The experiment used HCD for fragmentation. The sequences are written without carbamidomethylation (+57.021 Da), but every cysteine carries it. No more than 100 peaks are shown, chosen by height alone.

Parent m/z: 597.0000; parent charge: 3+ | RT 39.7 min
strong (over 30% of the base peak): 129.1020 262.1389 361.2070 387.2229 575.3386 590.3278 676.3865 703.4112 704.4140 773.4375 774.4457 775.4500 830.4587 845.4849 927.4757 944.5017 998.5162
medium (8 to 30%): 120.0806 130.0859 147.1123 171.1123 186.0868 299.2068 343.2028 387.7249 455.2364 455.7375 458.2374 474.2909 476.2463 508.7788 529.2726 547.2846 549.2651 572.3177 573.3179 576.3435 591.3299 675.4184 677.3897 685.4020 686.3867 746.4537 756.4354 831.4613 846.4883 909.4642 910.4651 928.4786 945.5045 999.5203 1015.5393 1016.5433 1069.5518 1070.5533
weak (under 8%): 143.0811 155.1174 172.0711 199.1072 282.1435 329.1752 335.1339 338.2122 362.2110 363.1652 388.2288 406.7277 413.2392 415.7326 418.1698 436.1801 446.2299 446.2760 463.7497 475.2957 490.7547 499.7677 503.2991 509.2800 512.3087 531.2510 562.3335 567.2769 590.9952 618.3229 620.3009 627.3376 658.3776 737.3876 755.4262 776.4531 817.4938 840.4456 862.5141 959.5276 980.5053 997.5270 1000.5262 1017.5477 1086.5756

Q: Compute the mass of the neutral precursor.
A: Subtract 1.00728 from the m/z and multiply the result by 3: 1787.978 Da.

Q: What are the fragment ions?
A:
| m/z | ion |
|---|---|
| 147.11 | y1 |
| 262.14 | y2 |
| 361.21 | y3 |
| 474.29 | y4 |
| 575.34 | y5 |
| 676.39 | y6 |
| 773.44 | y7 |
| 387.22 | y7(2+) |
| 830.46 | y8 |
| 415.73 | y8(2+) |
| 944.50 | y9 |
| 1015.54 | y10 |
| 1086.58 | y11 |
| 299.21 | b3 |
| 446.28 | b4 |
| 503.30 | b5 |
| 590.33 | b6 |
| 703.41 | b7 |
| 774.45 | b8 |
| 845.48 | b9 |
| 959.53 | b10 |
| 508.78 | b11(2+) |
| 129.10 | y1-18 |
| 130.09 | y1-17 |
| 658.38 | y6-18 |
| 755.43 | y7-18 |
| 406.73 | y8-18(2+) |
| 927.48 | y9-17 |
| 463.75 | y9-18(2+) |
| 997.53 | y10-18 |
| 998.52 | y10-17 |
| 1069.55 | y11-17 |
| 737.39 | y15-17(2+) |
| 572.32 | b6-18 |
| 685.40 | b7-18 |
| 686.39 | b7-17 |
| 756.44 | b8-18 |
| 499.77 | b11-18(2+) |
| 562.33 | a6 |
| 675.42 | a7 |
| 746.45 | a8 |
| 817.49 | a9 |
| 591.00 | prec-18(3+) |
| 143.08 | internal AA |
| 171.11 | internal VA |
| 172.07 | internal NG |
| 186.09 | internal AN |
| 199.11 | internal PT |
| 363.17 | internal AFGS |
| 413.24 | internal PTTL |
| 512.31 | internal PTTLV |
| 120.08 | Imm-F |
| 362.21 | y3+i |
| 387.72 | y7(2+)+i |
| 388.23 | y7(2+)+2i |
| 475.30 | y4+i |
| 509.28 | b11(2+)+i |
| 573.32 | b6-18+i |
| 576.34 | y5+i |
| 591.33 | b6+i |
| 677.39 | y6+i |
| 704.41 | b7+i |
| 775.45 | b8+i |
| 776.45 | b8+2i |
| 831.46 | y8+i |
| 846.49 | b9+i |
| 928.48 | y9-17+i |
| 945.50 | y9+i |
| 999.52 | y10-17+i |
| 1000.53 | y10-17+2i |
| 1016.54 | y10+i |
| 1017.55 | y10+2i |
| 1070.55 | y11-17+i |

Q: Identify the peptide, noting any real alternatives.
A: {"KVAFGSLAANGPTTLVDK": "99%"}

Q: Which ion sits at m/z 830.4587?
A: Identity of m/z 830.4587: y8 - the last 8 residues (GPTTLVDK), charge 1+.

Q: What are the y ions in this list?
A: y1, y2, y3, y4, y5, y6, y7, y8, y9, y10 and y11.

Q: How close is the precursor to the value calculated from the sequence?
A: The m/z calculates to 597.0000, so the error is 0.0 ppm.